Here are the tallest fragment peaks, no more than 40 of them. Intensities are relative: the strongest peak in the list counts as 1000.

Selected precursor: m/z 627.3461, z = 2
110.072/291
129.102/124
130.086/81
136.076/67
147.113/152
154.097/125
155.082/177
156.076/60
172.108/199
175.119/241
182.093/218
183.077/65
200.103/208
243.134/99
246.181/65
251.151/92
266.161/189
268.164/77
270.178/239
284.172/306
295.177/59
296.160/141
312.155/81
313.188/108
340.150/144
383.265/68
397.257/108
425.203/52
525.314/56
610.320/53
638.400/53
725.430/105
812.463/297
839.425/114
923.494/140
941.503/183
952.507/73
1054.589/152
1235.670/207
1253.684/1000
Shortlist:
#1 QALESSLQLHK (confidence 99%)
Modifications: none; Formula: C54H92N16O18; Theoretical neutral mass: 1252.6776 Da; Intensity explained: 74%; Cleavages seen: 9 of 10; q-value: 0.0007; Taxon: Spodoptera frugiperda; Observed mass: 1252.678 Da
Identified fragments: 110.072 is imm H; 129.102 is y1-H2O; 130.086 is y1-NH3; 147.113 is y1; 172.108 is a2; 182.093 is b2-H2O; 183.077 is b2-NH3; 200.103 is b2; 243.134 is internal-LE; 251.151 is internal-LH; 266.161 is y2-H2O; 284.172 is y2; 295.177 is b3-H2O; 296.160 is b3-NH3; 313.188 is b3; 397.257 is y3; 425.203 is b4-NH3; 525.314 is y4; 638.400 is y5; 725.430 is y6; 812.463 is y7; 839.425 is b8-H2O; 923.494 is y8-H2O; 941.503 is y8; 952.507 is b9-H2O; 1054.589 is y9; 1253.684 is p

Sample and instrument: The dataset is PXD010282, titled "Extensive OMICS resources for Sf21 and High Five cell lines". Organisms in this study: Spodoptera frugiperda and Trichoplusia ni. Sample details: strain: Sf21; material: cells; extract: tryptic peptides, high pH reversed-phase prefractionated; method: MaxQuant Andromeda peak list, HCD FTMS. The proteins underwent trypsin digestion. The software merged each recognised isotope cluster into one peak at charge 1.